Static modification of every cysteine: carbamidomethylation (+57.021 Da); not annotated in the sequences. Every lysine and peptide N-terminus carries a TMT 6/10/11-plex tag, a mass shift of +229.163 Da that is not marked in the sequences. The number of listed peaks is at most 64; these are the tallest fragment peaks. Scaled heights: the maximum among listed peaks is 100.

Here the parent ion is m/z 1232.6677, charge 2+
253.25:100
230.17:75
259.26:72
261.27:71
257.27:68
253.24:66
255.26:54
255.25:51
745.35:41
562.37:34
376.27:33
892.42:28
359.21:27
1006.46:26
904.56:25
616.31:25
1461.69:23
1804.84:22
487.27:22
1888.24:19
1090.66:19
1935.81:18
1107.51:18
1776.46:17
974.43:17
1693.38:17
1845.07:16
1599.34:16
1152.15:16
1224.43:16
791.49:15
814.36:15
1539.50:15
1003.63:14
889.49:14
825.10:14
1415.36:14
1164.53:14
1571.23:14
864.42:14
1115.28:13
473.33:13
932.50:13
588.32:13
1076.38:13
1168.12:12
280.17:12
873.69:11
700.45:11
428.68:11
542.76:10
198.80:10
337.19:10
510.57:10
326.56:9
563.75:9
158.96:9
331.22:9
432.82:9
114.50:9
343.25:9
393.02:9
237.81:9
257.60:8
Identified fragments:
376.27	y1 +K
562.37	y3 +SV
791.49	y5 +TQ
904.56	y6 +L
1003.63	y7 +V
1090.66	y8 +S
359.21	b1 +E
487.27	b2 +Q
616.31	b3 +E
745.35	b4 +E
892.42	b5 +F
1006.46	b6 +N
1107.51	b7 +T
1164.53	b8 +G
1461.69	b11 +PLS
331.22	a1
588.32	a3
864.42	a5
230.17	intact tag
Proposed peptide: EQEEFNTGPLSVLTQSVK
Confidence: near certain
Modifications: only the fixed ones | Formula: C103[13C]8H180N24[15N]2O36 | Calculated mass: 2463.3263 Da | Error: -2.2 ppm | Intensity explained: 33% | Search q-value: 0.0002 | Taxon: Mytilus galloprovincialis | Residues the ladder does not order: P9-L10, T14-Q15, S16-V17

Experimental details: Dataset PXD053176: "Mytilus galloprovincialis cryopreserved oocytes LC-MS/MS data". The sample under study is from Mytilus galloprovincialis. Conditions of this sample: material: oocytes; multiplexed conditions: seawater control, DMSO 1.5 M, ethylene glycol 1.5 M, each cryoprotectant with flash freezing or monitored slow freezing; fraction: 5. Digestion was done with trypsin. Spectra from LTQ Orbitrap Elite.